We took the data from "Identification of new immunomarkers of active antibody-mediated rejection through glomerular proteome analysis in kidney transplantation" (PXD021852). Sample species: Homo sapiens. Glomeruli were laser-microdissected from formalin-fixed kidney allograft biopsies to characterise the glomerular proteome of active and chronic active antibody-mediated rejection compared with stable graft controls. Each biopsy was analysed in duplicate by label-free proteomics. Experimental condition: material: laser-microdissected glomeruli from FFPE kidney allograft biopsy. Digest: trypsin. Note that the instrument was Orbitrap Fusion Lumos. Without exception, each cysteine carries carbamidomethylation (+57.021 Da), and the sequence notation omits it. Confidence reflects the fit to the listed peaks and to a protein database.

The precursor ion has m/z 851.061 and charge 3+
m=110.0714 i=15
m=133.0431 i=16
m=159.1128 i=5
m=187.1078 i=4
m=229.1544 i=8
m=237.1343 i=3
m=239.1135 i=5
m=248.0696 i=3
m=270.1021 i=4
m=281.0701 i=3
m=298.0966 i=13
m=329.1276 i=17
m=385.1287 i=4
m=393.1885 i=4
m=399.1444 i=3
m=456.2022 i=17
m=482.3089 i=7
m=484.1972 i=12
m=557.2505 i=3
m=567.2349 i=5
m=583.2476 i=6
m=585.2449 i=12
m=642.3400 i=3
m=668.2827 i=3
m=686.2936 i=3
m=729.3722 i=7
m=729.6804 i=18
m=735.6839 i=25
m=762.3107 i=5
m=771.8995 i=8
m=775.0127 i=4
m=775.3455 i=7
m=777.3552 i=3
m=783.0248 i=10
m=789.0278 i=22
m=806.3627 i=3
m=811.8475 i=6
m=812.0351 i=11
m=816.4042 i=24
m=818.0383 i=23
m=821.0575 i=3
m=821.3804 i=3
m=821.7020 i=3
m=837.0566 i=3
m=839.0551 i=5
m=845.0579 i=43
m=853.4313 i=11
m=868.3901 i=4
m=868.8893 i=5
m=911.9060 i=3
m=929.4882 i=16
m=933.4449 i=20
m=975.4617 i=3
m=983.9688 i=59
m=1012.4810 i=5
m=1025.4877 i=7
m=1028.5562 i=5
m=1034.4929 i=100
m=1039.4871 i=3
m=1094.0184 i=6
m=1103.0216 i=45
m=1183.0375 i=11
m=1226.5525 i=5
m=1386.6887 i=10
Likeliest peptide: VSCHTTCYRPTCVISSCPRPL [very strong]
PTMs: only the fixed ones | Share of listed intensity explained: 88% | Backbone bonds with an ion: 16 of 20 | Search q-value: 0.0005 | Observed mass: 2550.161 Da | Stretches of unproven order: P10-C12, P18-R19, P20-L21
Ion assignments:
- imm H, 110.07
- imm C(cam), 133.04
- a2, 159.11
- b2, 187.11
- y2, 229.15
- int. HT, 239.11
- int. SC, 248.07
- int. CH-CO, 270.10
- int. CH, 298.10
- b3-H2O, 329.13
- int. SCH, 385.13
- int. CHT, 399.14
- a4, 456.20
- y4, 482.31
- b4, 484.20
- a5, 557.25
- b5-H2O, 567.23
- b9++, 583.25
- b5, 585.24
- y5, 642.34
- b6-H2O, 668.28
- b6, 686.29
- y6, 729.37
- y18+++, 735.68
- b12++, 762.31
- y13++, 771.90
- y19+++, 789.03
- b13++, 811.85
- y7, 816.40
- y20+++, 818.04
- precursor-H2O+++, 845.06
- y14++, 853.43
- b14++, 868.39
- b14++ 13C, 868.89
- b15++, 911.91
- y8, 929.49
- y15++, 933.44
- y16-NH3++, 975.46
- y16++, 983.97
- y17-H2O++, 1025.49
- y9, 1028.56
- y17++, 1034.49
- y18-H2O++, 1094.02
- y18++, 1103.02
- y19++, 1183.04
- y20++, 1226.55
- y12, 1386.69